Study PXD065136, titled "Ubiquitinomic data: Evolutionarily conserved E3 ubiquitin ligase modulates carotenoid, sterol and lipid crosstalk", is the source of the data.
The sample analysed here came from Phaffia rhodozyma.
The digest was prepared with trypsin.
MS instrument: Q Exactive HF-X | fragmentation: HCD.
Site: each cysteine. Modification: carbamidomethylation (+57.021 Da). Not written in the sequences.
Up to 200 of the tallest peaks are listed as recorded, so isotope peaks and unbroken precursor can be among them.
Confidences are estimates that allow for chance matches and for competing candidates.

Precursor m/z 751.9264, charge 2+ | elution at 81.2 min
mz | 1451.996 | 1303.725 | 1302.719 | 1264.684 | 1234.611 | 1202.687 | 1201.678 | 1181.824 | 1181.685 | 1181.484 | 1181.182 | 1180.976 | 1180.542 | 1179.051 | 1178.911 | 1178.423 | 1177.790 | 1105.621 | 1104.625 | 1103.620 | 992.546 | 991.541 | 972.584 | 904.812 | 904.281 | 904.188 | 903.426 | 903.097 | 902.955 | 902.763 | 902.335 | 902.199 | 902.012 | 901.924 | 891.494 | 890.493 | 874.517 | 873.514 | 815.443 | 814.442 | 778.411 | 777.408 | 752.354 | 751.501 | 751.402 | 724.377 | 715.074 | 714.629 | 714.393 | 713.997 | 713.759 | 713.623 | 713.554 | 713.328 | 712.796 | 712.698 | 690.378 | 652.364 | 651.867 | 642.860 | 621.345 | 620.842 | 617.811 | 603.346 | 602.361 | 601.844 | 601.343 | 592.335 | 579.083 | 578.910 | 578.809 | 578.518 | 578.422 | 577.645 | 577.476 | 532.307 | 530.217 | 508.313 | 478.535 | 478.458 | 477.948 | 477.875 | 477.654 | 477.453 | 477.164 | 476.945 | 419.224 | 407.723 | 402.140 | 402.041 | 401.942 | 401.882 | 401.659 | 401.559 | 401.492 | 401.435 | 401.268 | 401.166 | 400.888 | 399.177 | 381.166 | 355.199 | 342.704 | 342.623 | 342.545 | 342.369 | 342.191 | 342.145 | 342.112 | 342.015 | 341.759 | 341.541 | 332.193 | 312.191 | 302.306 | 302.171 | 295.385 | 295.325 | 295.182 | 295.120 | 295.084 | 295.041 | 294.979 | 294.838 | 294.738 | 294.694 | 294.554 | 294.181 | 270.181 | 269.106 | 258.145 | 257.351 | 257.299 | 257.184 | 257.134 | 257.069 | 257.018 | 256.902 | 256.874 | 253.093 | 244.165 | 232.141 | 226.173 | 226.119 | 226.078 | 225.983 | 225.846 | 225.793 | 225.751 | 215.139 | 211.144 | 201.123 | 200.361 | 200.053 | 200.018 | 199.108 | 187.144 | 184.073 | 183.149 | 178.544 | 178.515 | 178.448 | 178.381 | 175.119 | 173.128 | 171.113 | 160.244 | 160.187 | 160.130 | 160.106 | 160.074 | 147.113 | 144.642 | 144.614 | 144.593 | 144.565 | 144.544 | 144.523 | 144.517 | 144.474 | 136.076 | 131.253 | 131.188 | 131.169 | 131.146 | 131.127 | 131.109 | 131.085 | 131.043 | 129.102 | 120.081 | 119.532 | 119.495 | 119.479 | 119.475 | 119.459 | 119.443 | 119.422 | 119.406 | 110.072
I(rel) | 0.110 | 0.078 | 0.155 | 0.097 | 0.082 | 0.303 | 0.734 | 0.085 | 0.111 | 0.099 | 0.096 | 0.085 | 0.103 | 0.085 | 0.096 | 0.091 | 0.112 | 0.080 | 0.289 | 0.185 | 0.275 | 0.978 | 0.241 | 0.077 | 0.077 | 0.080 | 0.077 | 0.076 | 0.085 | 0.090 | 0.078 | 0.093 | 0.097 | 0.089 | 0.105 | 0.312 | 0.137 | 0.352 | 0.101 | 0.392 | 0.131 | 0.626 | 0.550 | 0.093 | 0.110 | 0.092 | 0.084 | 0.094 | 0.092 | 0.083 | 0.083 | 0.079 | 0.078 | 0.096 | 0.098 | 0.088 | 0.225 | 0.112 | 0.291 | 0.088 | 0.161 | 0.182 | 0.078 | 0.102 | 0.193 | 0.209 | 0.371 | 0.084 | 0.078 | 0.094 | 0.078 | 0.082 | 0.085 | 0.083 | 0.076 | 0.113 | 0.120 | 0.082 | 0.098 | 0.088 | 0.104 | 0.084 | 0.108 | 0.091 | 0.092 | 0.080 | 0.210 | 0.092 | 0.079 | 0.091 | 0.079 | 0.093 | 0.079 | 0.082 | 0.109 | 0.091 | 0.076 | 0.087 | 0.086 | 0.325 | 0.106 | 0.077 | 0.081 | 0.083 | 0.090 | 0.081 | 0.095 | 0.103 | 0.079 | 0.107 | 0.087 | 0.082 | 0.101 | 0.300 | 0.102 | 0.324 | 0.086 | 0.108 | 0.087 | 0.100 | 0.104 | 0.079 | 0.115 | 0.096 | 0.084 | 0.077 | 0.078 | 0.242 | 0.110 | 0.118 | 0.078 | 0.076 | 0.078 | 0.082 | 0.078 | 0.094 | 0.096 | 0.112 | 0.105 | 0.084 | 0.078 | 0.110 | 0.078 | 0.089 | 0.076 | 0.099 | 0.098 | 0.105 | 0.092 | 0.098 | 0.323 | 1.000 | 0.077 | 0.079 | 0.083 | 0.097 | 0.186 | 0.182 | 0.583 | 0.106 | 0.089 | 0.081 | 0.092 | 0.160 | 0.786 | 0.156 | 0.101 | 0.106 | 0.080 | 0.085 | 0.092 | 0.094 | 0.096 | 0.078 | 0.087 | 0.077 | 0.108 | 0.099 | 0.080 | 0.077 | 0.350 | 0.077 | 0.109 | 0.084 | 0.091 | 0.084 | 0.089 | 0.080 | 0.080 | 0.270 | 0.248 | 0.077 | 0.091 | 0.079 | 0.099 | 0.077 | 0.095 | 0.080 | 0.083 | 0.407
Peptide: TVTPITISSALSGQK 0.99
Explained intensity: 33%
Bond coverage: 12 of 14
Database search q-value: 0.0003
Source protein: Vacuolar assembly/sorting protein VPS8 (A0A0F7SKX7)
Protein positions: 424-438
Taxon: Phaffia rhodozyma
Explained peaks: y1-H2O (129.102); y1 (147.113); a2 (173.128); b2 (201.123); y2-NH3 (258.145); internal TPI-H2O (294.181); b3 (302.171); internal TPI (312.191); y3 (332.193); y4 (419.224); y5 (532.307); y12-H2O++ (592.335); y12++ (601.343); y12++ isotope (601.844); y6 (603.346); y13-H2O++ (642.860); y13++ (651.867); y13++ isotope (652.364); y7 (690.378); y8 (777.408); y8 isotope (778.411); y9 (890.493); y9 isotope (891.494); y10 (991.541); y10 isotope (992.546); y11 (1104.625); y11 isotope (1105.621); y12 (1201.678); y12 isotope (1202.687); y13 (1302.719); y13 isotope (1303.725)